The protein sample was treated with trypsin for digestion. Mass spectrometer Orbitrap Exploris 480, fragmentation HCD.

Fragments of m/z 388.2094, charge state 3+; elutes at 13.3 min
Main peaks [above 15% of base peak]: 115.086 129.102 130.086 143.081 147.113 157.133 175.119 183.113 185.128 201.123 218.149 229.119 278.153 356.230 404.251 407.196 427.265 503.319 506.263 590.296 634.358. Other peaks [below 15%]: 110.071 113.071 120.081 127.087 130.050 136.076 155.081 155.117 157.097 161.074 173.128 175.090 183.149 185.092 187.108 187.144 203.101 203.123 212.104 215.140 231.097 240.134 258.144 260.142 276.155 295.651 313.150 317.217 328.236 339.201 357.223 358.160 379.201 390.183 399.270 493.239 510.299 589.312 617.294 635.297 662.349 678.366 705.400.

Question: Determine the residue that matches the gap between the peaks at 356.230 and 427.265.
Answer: They sit 71.035 apart, and that matches alanine (A) (residue mass 71.037).

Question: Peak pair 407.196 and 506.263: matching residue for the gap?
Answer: The two peaks differ by 99.067; this matches valine (V), residue mass 99.068.

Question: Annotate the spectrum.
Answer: {"129.102": "y1-H2O", "130.086": "y1-NH3", "147.113": "y1", "260.142": "y2-H2O", "278.153": "y2", "328.236": "a4", "339.201": "b4-NH3", "356.230": "b4", "358.160": "internal EVE", "399.270": "a5", "407.196": "y3", "427.265": "b5", "506.263": "y4", "510.299": "b6-H2O", "617.294": "y5-H2O"}

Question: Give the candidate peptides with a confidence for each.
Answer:
- KVGAATEVEMK | very high, 99%

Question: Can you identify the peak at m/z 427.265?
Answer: m/z 427.265 is identified as b5, representing the first 5 residues (KVGAA), charge 1+.

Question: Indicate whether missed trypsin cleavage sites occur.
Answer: Missed sites: 1, after K1.

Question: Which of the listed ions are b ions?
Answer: b4 and b5.

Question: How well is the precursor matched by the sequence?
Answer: Against the calculated m/z of 388.2094, the error is 0.0 ppm.